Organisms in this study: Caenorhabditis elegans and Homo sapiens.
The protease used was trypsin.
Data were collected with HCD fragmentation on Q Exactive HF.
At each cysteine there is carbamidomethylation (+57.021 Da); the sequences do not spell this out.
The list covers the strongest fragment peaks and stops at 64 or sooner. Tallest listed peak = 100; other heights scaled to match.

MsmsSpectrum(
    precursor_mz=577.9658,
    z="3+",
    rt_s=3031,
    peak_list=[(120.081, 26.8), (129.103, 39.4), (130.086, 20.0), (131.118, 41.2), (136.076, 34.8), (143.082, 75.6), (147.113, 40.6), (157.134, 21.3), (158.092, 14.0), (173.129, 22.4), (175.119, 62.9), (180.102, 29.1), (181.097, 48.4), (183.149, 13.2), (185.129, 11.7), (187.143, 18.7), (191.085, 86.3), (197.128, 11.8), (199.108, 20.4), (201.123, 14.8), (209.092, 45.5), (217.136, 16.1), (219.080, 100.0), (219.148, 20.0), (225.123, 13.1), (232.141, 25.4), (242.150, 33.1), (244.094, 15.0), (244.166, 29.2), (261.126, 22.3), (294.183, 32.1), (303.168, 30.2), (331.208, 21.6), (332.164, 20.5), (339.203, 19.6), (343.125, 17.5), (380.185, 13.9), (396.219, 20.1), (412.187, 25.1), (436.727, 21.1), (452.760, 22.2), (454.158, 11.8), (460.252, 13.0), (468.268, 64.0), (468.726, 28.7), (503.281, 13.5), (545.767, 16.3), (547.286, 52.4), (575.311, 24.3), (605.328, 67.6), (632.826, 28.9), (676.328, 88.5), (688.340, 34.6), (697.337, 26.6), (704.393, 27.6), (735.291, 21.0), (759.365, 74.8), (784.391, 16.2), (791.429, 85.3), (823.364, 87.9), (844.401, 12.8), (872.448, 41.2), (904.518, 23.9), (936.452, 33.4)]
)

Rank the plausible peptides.
EPLQDGSTISVHGHVR - 0.99

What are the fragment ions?
158.092	y1-NH3
175.119	y1
199.108	a2
209.092	b2-H2O
303.168	y5++
339.203	int PLQ
396.219	y7++
452.760	y8++
468.268	y4
503.281	y9++
575.311	y11++
605.328	y5
632.826	y12++
688.340	y13-NH3++
704.393	y6
791.429	y7
904.518	y8

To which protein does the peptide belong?
Galectin (lec-10, G5EBV4, Caenorhabditis elegans), residues 17 to 32.

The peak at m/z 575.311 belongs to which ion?
m/z: 575.311 | Ion: y11++ | Description: the last 11 residues (GSTISVHGHVR), charge 2+

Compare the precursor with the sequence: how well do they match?
Theoretical m/z = 577.9639, thus error = +3.2 ppm.